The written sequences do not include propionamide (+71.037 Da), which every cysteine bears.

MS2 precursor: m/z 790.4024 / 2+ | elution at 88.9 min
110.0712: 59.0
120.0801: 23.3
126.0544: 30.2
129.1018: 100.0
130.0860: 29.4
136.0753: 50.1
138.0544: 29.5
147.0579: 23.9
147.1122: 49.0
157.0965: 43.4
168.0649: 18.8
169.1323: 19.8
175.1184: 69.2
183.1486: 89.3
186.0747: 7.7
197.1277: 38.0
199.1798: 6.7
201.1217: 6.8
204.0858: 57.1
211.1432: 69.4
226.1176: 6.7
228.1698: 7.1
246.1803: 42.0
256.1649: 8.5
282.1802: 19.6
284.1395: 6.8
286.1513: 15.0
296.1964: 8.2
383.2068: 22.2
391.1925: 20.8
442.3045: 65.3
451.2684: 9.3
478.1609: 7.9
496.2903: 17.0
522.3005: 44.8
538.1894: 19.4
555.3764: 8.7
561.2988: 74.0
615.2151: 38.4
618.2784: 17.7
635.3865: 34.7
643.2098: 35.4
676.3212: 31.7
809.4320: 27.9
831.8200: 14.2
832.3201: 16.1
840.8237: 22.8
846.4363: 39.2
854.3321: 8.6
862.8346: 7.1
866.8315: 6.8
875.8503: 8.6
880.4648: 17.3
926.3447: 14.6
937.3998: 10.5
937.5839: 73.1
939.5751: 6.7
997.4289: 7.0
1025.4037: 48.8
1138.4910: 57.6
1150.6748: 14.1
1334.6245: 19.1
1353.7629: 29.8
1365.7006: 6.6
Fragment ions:
* 147.1122 = y(1) +K
* 246.1803 = y(2) +V
* 442.3045 = y(4) +PV
* 555.3764 = y(5) +L
* 937.5839 = y(8) +PWV
* 643.2098 = b(5)
* 926.3447 = b(7) +PW
* 1025.4037 = b(8) +V
* 1138.4910 = b(9) +L
* 618.2784 = b(10)++ +P
* 1334.6245 = b(11) +V
* 129.1018 = y(1)-H2O
* 130.0860 = y(1)-NH3
* 228.1698 = y(2)-H2O
* 615.2151 = a(5)
* 296.1964 = int(PVV)
* 383.2068 = int(PWV)
* 496.2903 = int(PWVL)
* 110.0712 = imm. H
Sequence: TDDCHPWVLPVVK, probability 99%
Precursor mass error: +2.4 ppm | Matched intensity: 39% | Cleavages seen: 7 of 12 | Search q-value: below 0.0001 | Protein: Aspartate aminotransferase, cytoplasmic (GOT1, P17174) | Protein positions: 43-55 | Protein's organism: Homo sapiens | Neutral mass: 1578.790 Da

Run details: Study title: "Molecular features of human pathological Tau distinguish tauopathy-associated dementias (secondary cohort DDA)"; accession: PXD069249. Organism of origin: Homo sapiens. Conditions of this sample: material: brain tissue, Brodmann area 39; extract: sarkosyl-insoluble fraction; clinical group: corticobasal degeneration. The proteins underwent trypsin digestion. The spectra come from Q Exactive HF, and fragmentation was by HCD.